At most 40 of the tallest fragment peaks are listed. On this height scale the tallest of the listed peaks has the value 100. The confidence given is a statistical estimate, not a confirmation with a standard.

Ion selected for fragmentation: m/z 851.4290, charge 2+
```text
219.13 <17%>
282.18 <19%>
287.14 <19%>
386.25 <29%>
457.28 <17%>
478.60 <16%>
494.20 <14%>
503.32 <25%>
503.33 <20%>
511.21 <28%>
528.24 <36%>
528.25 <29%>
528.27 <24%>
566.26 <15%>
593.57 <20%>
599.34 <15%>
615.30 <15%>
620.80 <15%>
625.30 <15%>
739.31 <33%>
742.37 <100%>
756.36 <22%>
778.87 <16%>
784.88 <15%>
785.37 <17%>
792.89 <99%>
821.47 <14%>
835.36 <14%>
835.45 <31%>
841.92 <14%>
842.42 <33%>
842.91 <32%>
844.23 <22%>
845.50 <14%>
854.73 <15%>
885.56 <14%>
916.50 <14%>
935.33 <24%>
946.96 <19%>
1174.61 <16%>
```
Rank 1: IGDQNPMLNSEGKVTV
Assignment confidence: highly likely
Next best: none
Error: +1.8 ppm; Explained intensity: 45%; Bond coverage: 5 of 15; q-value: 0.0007; Taxon: Mus musculus; Order taken from the database: I1-N5, M7-E11, G12-V14
Annotation:
- 219.13: y2
- 503.32: y5
- 511.21: b5-NH3
- 528.24: b5
- 625.30: b6
- 739.31: b7-NH3
- 742.37: b14++
- 792.89: b15++
- 842.42: precursor-H2O++
- 842.91: precursor-NH3++
- 1174.61: y11

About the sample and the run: The sample analysed here came from Mus musculus. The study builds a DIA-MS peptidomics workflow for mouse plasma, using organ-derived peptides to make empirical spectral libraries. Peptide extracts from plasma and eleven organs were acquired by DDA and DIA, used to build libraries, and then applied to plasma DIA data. Conditions of this sample: material: plasma; extract: endogenous peptide extract. Digestion protocol: none (no protease). The peptides were measured on timsTOF HT.